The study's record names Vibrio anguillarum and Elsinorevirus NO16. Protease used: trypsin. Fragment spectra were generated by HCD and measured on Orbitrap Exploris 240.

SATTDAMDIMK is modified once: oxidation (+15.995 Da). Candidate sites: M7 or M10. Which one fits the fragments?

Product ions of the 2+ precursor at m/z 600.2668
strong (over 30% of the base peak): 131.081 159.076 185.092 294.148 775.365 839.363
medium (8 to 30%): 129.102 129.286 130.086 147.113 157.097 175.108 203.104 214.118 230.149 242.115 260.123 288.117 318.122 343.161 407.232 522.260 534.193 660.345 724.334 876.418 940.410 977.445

site: M10 | peptide: SATTDAMDIM[+15.9949]K. The evidence from y2 at 294.148, y3 at 407.232 and y4 at 522.260 fits M10 and not M7.

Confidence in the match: 98%
What each peak is: {"147.113": "y1", "294.148": "y2", "407.232": "y3", "522.260": "y4", "724.334": "y6", "839.363": "y7", "940.410": "y8", "159.076": "b2", "260.123": "b3", "129.102": "y1-18", "130.086": "y1-17", "230.149": "y2-64", "775.365": "y7-64", "242.115": "b3-18", "343.161": "b4-18", "131.081": "a2", "175.108": "int TT-28", "185.092": "int TT-18", "203.104": "int TT", "288.117": "int TDA"}